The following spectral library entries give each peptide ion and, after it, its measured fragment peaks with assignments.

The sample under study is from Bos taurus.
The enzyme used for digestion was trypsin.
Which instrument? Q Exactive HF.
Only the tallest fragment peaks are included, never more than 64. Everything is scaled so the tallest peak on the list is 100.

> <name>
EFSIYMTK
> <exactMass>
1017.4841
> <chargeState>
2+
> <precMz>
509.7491
       Ion m/z  intensity [%]            Ion
--------------------------------------------
        947.94              2
        805.42              4
        742.38             32             y6
        724.37              3         y6-H2O
        701.14              2
        665.73              2
        655.34             12             y5
        542.26             86             y4
        524.25              6         y4-H2O
        459.22              6         b4-H2O
        445.54              2
        441.21              8
        431.23             10
        413.22             25
        396.16              6       int(YMT)
        379.20             39             y3
        378.14              2   int(YMT-H2O)
        364.19             10       int(SIY)
        361.19              5         y3-H2O
        346.14             12         b3-H2O
        328.13              6
        318.14              3
        295.11              9        int(YM)
        277.15              3        int(IY)
        277.12              4             b2
        267.12              6     int(YM-CO)
        259.11             17         b2-H2O
        249.16              4     int(IY-CO)
        249.12             50             a2
        248.16             57             y2
        235.11              2        int(FS)
        233.09              4        int(MT)
        231.11             61
        231.09              3
        230.15              9         y2-H2O
        213.16              2
        204.10              2
        201.12             10        int(SI)
        186.09              5
        185.17              8
        175.12              4
        173.13             39     int(SI-CO)
        173.11              2
        171.11              2
        166.10              2
        155.12             12
        147.11             25             y1
        143.12              3
        136.08             13     immonium Y
        130.09              8         y1-NH3
        129.10             21         y1-H2O
        120.08             38     immonium F
        118.99              2
        110.07              4
        102.06             10             a1
        101.11              2     immonium K
         87.06              3
         86.10              2
         86.10            100   immonium L/I
         86.09              3
         84.08              9 immonium K-NH3
         84.04              7 immonium E-H2O
         74.06              3     immonium T
         72.08             15
Confidence: secure

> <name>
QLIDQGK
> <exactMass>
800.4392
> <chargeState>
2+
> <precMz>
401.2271
       Ion m/z  intensity [%]            Ion
--------------------------------------------
        751.81              1
        673.39              3             y6
        637.33              2         b6-H2O
        616.34              2
        580.31              2         b5-H2O
        560.30             33             y5
        508.30              2
        501.31              2
        453.25              2
        452.25             15         b4-H2O
        447.29              2
        447.22             43             y4
        430.19              6         y4-NH3
        414.19              2      int(IDQG)
        412.18              3
        392.22             74        p-H2O++
        383.71              4
        383.22              1
        357.17              2       int(IDQ)
        338.21              3         b3-NH3
        337.22              4         b3-H2O
        332.19             20             y3
        321.73              1
        315.16             16         y3-NH3
        314.18             11         y3-H2O
        310.21              4
        301.11              3       int(DQG)
        280.66              9           y5++
        248.33              1
        244.09              3        int(DQ)
        242.15              2             b2
        231.10              3
        229.12              4        int(ID)
        225.12              6         b2-NH3
        224.14             15         b2-H2O
        214.16             17             a2
        212.98              4
        204.13             20             y2
        201.12              3     int(ID-CO)
        197.13             34
        196.14             22
        186.12              4         y2-H2O
        186.09              3        int(QG)
        175.12              2
        173.13              2
        147.11              9             y1
        143.08              1
        141.07              4
        130.09              5         y1-NH3
        129.10             14         y1-H2O
        129.07              4
        115.66              1
        115.05              1
        101.07             10             a1
         86.10              1
         86.10            100   immonium L/I
         84.08             13 immonium K-NH3
         84.04              8 immonium Q-NH3
         83.06              2
         80.64              1
         72.08              4
         69.07              2
         62.25              2
Confidence: secure

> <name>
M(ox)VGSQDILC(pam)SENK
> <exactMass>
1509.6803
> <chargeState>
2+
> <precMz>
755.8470
       Ion m/z  intensity [%]            Ion
--------------------------------------------
       1264.58             52            y11
        992.47             27             y8
        764.36             48             y6
        687.82             21
        651.28             43             y5
        477.23             25             y4
        445.57             14
        304.13             20             b3
        303.56             25
        261.16             17             y2
        248.75             14
        247.11             42             b2
        219.12            100             a2
        155.52             13
        147.11             13             y1
        134.84             13
        131.80             17
        129.10             15         y1-H2O
Confidence: secure

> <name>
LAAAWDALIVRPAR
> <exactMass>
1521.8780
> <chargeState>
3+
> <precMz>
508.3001
       Ion m/z  intensity [%]            Ion
--------------------------------------------
       1114.56              6
       1018.52             10
        879.55              6
        834.47             16
        816.41              7
        807.51              7
        747.43              6
        705.41             36          y13++
        669.89            100          y12++
        647.35             10
        634.37             38          y11++
        630.83             16
        598.85             39          y10++
        589.30             11
        581.35              6         y5-NH3
        574.29              8
        565.28             14
        547.32             39
        532.33              8
        526.20              6
        505.81             18           y9++
        497.62              5
        476.22             11
        448.30             47           y8++
        446.27             11
        343.21              7             y3
        303.58             10
        303.55              5
        296.03              5
        292.16              4
        265.12             10
        256.17             20             b3
        249.16              6
        245.37              5
        243.13              9
        237.12             59
        219.11              5
        216.10              5
        215.14             17
        201.12             20
        187.14              7
        185.13             55             b2
        180.10              6
        175.12             23             y1
        173.13             12
        159.09             13     immonium W
        157.13             49             a2
        147.11             11
        143.08              7        int(AA)
        136.08             23
        131.45              5
        130.09              5
        129.10             17
        120.08             35
        115.14              5
        115.09              7     int(AA-CO)
        110.07              8
Confidence: secure